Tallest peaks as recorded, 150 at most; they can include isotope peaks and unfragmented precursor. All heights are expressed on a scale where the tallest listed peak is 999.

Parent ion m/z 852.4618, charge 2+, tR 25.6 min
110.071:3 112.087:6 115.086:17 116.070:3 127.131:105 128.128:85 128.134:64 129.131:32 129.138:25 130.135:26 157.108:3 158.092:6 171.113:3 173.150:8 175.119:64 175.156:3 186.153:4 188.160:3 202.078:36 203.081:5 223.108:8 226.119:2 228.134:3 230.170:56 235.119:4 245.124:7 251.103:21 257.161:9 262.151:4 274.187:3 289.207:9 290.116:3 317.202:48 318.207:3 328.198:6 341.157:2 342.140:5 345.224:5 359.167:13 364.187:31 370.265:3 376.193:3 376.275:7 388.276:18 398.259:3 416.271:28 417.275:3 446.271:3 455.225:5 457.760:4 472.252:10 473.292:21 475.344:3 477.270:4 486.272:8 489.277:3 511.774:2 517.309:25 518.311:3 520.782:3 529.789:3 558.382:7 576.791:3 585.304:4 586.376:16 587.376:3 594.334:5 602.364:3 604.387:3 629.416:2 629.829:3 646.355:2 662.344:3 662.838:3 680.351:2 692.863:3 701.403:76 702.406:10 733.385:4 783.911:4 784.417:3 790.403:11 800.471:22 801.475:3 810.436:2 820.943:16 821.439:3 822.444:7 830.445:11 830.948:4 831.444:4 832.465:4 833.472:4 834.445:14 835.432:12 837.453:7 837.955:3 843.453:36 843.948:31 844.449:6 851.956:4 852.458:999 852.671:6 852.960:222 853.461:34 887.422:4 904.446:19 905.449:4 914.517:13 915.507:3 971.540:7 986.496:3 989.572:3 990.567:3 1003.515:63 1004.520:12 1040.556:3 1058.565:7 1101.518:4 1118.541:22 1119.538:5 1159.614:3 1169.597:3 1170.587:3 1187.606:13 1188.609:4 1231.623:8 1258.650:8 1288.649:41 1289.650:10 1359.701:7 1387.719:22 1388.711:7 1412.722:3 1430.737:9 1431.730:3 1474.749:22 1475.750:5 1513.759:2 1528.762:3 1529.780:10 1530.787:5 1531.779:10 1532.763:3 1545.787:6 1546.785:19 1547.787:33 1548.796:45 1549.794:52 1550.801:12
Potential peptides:
1. (+229.16)-SVGLDVNGSEATAVR: very strong, 99%
Molecular formula: C68[13C]4H123N20[15N]O26 | Calculated monoisotopic mass: 1702.9053 Da | Precursor mass error: +2.2 ppm | Backbone bonds with an ion: 14 of 14 | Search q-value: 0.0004 | Measured neutral mass: 1702.909 Da | Specificity: one end was not made by the enzyme
Annotation:
- imm(R-NH3), 112.087
- tag reporter, 127.131
- tag reporter, 128.128
- tag reporter, 128.134
- tag reporter, 129.131
- tag reporter, 129.138
- tag reporter, 130.135
- y1-H2O, 157.108
- y1-NH3, 158.092
- GL internal, 171.113
- y1, 175.119
- cleaved tag, 230.170
- y2-NH3, 257.161
- y2, 274.187
- a1, 289.207
- b1, 317.202
- b1 M+1, 318.207
- y3-NH3, 328.198
- y3, 345.224
- a2, 388.276
- b2-H2O, 398.259
- b2, 416.271
- b2 M+1, 417.275
- y4, 446.271
- b3, 473.292
- y5, 517.309
- y5 M+1, 518.311
- a4, 558.382
- b4, 586.376
- b4 M+1, 587.376
- y6, 646.355
- b5, 701.403
- b5 M+1, 702.406
- y7, 733.385
- y8, 790.403
- b6, 800.471
- b6 M+1, 801.475
- p-H2O^2+, 843.453
- p-H2O^2+ M+1, 843.948
- p-H2O^2+ M+2, 844.449
- p^2+, 852.458
- p^2+ M+1, 852.960
- p^2+ M+2, 853.461
- y9-NH3, 887.422
- y9, 904.446
- y9 M+1, 905.449
- b7, 914.517
- b8, 971.540
- y10-NH3, 986.496
- y10, 1003.515
- y10 M+1, 1004.520
- b9-H2O, 1040.556
- b9, 1058.565
- y11-NH3, 1101.518
- y11, 1118.541
- y11 M+1, 1119.538
- a10, 1159.614
- b10-H2O, 1169.597
- b10, 1187.606
- b10 M+1, 1188.609
- y12, 1231.623
- b11, 1258.650
- y13, 1288.649
- y13 M+1, 1289.650
- b12, 1359.701
- y14, 1387.719
- y14 M+1, 1388.711
- b13-H2O, 1412.722
- b13, 1430.737
- b13 M+1, 1431.730

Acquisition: Organism of origin: Chryseobacterium sp. P567. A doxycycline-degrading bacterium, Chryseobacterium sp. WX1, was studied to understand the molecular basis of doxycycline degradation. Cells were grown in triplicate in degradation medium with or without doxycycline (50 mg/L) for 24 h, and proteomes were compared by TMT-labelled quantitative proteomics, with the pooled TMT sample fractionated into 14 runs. The sample: strain: WX1; material: cells; time: 24 h; medium: doxycycline degradation medium. The proteins were cleaved with trypsin. Instrument = Orbitrap Exploris 480; fragmentation = HCD.